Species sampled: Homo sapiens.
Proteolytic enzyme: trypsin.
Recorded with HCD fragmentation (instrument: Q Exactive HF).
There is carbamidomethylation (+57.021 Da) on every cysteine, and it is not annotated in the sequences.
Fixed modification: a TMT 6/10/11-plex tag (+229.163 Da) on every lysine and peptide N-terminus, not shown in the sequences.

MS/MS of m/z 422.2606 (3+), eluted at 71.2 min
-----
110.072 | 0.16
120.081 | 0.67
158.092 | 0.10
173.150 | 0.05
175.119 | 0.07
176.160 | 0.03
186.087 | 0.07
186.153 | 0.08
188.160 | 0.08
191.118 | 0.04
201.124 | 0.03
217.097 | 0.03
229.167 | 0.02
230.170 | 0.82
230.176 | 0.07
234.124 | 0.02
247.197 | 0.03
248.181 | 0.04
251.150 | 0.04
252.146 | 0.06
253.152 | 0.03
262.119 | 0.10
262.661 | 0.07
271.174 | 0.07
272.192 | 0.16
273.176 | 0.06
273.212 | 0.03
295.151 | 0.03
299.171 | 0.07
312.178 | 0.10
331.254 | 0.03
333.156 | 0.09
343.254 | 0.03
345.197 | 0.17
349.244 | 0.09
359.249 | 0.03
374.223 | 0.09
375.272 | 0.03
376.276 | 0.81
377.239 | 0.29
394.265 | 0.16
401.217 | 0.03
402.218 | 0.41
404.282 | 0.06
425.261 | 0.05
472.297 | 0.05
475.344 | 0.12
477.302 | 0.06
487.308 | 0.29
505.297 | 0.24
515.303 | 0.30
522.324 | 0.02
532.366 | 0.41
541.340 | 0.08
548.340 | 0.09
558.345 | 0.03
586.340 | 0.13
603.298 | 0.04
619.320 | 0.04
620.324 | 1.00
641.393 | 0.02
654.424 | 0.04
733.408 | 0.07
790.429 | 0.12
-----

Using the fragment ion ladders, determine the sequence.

Given a precursor m/z of 422.2606 and a charge of 3+, the neutral mass equals 1263.760 Da.

Stepping through the y ions from the C-terminus, beginning from water plus a proton (19.018):
y1 376.276: +357.258 = K(+229.16)
y2 475.344: +99.068 = V
y3 532.366: +57.022 = G
Going from the last y ion to the whole peptide (MH+): 732.40 = a stretch of undetermined residues

b fragments, read from the N-terminus, starting with one proton (1.007):
b1 377.239: +376.232 = F with the terminal +229.16
b2 505.297: +128.058 = Q
b3 620.324: +115.027 = D
b4 733.408: +113.084 = L/I
b5 790.429: +57.021 = G
Whole peptide (MH+, less water) minus the last b ion: 456.33 = a gap consistent with K(+229.16) + V

The peptide that matches is FQDLGVK, with a calculated mass of 1263.759 Da. The masses do not tell L from I, so that choice is not read from the ladders.

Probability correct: 99%
Fragment annotation:
imm(F): 120.081
whole tag: 230.170
a1: 349.244
y1-NH3: 359.249
y1: 376.276
b1: 377.239
y2: 475.344
a2: 477.302
b2: 505.297
y3: 532.366
b3-NH3: 603.298
b3: 620.324
b4: 733.408
b5: 790.429